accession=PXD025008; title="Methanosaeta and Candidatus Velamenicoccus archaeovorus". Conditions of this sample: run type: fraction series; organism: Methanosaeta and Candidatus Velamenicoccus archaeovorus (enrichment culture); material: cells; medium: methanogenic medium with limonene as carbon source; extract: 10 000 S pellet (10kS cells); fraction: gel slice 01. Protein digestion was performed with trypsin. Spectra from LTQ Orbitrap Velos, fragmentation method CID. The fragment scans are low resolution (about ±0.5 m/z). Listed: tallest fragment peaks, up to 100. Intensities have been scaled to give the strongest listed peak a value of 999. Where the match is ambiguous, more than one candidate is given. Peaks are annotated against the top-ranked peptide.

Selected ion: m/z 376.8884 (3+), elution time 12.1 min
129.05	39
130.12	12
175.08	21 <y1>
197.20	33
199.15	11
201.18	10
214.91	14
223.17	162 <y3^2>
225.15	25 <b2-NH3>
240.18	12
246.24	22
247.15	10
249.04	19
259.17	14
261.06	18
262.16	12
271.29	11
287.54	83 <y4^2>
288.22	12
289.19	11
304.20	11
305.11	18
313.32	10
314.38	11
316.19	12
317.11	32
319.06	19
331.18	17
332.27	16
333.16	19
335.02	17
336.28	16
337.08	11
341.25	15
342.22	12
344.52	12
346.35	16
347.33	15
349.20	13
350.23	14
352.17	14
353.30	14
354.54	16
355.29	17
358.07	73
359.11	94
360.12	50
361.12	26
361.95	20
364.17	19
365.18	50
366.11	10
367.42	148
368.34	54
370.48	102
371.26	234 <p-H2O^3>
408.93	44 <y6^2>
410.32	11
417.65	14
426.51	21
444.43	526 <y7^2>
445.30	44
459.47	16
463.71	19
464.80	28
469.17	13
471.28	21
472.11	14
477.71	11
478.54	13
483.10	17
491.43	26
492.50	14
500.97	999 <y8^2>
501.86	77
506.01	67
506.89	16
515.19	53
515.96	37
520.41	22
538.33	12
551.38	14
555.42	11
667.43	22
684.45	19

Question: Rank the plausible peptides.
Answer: KLALEENRR (confidence 0.99)

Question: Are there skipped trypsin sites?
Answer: Cleavage was missed after K1 and R8, for a total of 2.